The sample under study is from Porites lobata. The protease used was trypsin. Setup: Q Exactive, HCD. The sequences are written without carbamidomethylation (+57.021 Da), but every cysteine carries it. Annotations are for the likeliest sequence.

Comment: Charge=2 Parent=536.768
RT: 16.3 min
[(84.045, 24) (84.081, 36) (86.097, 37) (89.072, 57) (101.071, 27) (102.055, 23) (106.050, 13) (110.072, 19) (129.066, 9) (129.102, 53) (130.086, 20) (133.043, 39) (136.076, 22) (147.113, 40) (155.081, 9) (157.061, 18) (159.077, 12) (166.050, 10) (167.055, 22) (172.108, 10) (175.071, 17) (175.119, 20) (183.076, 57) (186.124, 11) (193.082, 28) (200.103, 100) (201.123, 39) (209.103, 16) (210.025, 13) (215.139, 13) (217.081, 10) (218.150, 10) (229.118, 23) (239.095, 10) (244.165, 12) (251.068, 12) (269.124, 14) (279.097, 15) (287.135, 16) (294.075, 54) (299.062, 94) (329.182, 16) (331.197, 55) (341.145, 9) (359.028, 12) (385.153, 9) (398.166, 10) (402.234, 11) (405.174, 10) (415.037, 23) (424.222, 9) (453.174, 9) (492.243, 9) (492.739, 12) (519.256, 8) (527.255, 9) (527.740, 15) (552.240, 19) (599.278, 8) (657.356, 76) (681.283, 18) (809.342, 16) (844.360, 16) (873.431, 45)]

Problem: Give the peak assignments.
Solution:
y1 +K 147.113
y3 +PS 331.197
y4 +A 402.234
y7 +PAS 657.356
y7^2 329.182
y9 +SE 873.431
b2 +AQ 200.103
b3 +S 287.135
y1-H2O 129.102
y1-NH3 130.086
y10-H2O^2 492.243
y10-NH3^2 492.739
b2-NH3 183.076
b3-H2O 269.124
b4-H2O 398.166
a2 172.108
internal PASAP 424.222
imm E-H2O 84.045
imm K-NH3 84.081
imm Q 101.071
imm E 102.055

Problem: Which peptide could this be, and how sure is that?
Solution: AQSEPASAPSK
Conf.: 99%

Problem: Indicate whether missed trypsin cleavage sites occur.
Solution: Zero.

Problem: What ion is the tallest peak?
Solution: What appears at m/z 200.103 is b2, namely the first 2 residues (AQ), charge 1+.